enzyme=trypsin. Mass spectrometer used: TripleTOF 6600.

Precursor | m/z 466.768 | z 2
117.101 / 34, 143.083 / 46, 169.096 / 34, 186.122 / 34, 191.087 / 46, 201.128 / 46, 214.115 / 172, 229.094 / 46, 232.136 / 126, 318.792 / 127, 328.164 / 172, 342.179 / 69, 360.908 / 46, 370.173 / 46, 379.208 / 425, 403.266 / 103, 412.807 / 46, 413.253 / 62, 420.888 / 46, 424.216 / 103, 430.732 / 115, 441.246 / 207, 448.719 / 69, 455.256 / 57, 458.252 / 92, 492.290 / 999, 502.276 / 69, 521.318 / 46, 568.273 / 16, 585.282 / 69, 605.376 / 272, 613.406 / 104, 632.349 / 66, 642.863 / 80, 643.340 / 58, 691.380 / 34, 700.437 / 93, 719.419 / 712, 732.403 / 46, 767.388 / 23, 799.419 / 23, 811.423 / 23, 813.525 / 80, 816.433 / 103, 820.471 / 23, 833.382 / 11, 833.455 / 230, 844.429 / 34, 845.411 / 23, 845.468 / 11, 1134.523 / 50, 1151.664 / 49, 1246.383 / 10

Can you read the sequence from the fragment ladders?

Charge 2+ and m/z 466.768 put the neutral mass of the precursor at 931.521 Da.

Series: y; read from: C-terminus; start: water plus a proton (19.018):
y2 232.136: +213.118 = a gap, perhaps G + R, or N + V
y3 379.208: +147.072 = F
y4 492.290: +113.082 = L/I
y5 605.376: +113.086 = L/I
y6 719.419: +114.043 = N
y7 833.455: +114.036 = N
MH+ minus the last y ion: 99.07 = V

From a start of one proton (1.007), the b ions read from the N-terminal end:
b2 214.115: +213.108 = a gap, perhaps G + R, or N + V
b3 328.164: +114.049 = N
b4 441.246: +113.082 = L/I

These singly charged ions give only part of the sequence: VNNLLF[213.118]. Each L may be isoleucine.

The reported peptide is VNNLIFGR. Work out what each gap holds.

213.118 = GR (calculated 213.123)
Total: 931.524 Da calculated, 931.521 Da from the precursor.

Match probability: 0.99
Fragment ions: y2+ at 232.136 | y3+ at 379.208 | y4+ at 492.290 | y5+ at 605.376 | y6+ at 719.419 | y7+ at 833.455 | b2+ at 214.115 | b3+ at 328.164 | b4+ at 441.246 | y7-NH3+ at 816.433 | b4-NH3+ at 424.216 | a2+ at 186.122 | a4+ at 413.253 | prec-NH3++ at 458.252 | internal NN at 229.094